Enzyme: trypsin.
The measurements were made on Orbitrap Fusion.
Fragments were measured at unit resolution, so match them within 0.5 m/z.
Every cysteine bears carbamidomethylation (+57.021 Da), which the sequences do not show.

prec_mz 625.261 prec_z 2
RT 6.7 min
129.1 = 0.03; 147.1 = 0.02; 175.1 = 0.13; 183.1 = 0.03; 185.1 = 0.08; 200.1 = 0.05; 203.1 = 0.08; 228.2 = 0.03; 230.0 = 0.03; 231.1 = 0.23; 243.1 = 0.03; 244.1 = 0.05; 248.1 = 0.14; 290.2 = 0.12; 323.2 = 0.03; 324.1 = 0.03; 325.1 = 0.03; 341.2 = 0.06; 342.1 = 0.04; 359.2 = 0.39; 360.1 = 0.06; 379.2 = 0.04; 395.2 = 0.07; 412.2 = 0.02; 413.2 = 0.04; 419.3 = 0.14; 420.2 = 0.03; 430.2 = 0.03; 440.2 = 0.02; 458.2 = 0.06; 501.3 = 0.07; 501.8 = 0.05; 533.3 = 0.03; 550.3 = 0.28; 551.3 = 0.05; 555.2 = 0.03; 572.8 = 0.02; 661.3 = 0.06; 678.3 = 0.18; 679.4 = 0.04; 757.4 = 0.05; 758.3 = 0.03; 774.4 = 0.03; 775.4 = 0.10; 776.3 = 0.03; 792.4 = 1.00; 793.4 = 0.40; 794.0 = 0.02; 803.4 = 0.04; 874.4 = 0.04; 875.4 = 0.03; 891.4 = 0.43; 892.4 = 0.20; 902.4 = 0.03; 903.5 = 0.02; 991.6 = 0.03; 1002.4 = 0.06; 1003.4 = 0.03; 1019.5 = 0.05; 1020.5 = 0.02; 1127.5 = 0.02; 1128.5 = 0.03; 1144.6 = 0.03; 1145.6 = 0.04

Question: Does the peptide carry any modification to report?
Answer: No, there is none to report.

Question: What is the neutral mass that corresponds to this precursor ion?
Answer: 1248.507 Da, found by subtracting 1.00728 from the m/z and multiplying the difference by 2.

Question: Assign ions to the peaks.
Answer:
mz,ion
175.1,y1
290.2,y2
419.3,y3
550.3,y4
678.3,y5
792.4,y6
891.4,y7
1019.5,y8
231.1,b2
359.2,b3
458.2,b4
533.3,y4-NH3
661.3,y5-NH3
774.4,y6-H2O
775.4,y6-NH3
874.4,y7-NH3
1002.4,y8-NH3
341.2,b3-H2O
440.2,b4-H2O
555.2,b5-NH3
203.1,a2
430.2,a4
803.4,a7
360.1,b3 isotope
420.2,y3 isotope
551.3,y4 isotope
679.4,y5 isotope
776.3,y6-NH3 isotope
793.4,y6 isotope
875.4,y7-NH3 isotope
892.4,y7 isotope
1003.4,y8-NH3 isotope
1020.5,y8 isotope

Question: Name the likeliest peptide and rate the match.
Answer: DDQVNQMEDR
Confidence: 99%
Alternatives: -